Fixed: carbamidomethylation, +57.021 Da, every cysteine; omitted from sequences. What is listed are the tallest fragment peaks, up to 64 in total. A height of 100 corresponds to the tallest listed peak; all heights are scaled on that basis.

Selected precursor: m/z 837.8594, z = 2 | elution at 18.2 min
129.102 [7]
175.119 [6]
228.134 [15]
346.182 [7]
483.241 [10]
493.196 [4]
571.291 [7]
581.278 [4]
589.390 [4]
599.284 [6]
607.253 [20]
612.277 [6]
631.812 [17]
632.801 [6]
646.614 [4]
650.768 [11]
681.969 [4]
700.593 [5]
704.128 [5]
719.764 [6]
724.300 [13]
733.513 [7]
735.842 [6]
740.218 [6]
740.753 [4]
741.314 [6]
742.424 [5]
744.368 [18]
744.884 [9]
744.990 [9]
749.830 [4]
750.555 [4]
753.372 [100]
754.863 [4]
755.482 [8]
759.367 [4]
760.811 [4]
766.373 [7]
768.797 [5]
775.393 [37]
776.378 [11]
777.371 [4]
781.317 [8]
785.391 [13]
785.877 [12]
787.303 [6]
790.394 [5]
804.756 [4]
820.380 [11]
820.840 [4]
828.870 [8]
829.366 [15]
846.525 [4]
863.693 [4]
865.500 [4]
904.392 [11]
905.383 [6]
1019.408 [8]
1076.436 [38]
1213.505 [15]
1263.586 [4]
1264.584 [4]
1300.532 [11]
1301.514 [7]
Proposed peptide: LNFSHGDYEEHGNR (0.90)
Elemental formula: C71H99N23O25 | Error: -8.4 ppm | Matched intensity: 35% | Bond coverage: 12 of 13 | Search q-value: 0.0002 | Neutral mass: 1673.704 Da | Residues the ladder does not order: G12-N13
Fragment annotation: 1076.436: y9 | 607.253: y10^2 | 829.366: precursor-NH3^2 | 228.134: b2 | 1213.505: y10 | 724.300: y12^2 | 904.392: y7 | 1300.532: y11 | 650.768: y11^2 | 483.241: y4 | 828.870: precursor-H2O^2 | 781.317: y13^2 | 1019.408: y8 | 346.182: y3 | 612.277: y5 | 741.314: y6 | 599.284: b5 | 175.119: y1 | 581.278: b5-H2O

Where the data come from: The digest was prepared with trypsin. Acquisition details: instrument LTQ Orbitrap Elite, fragmentation HCD.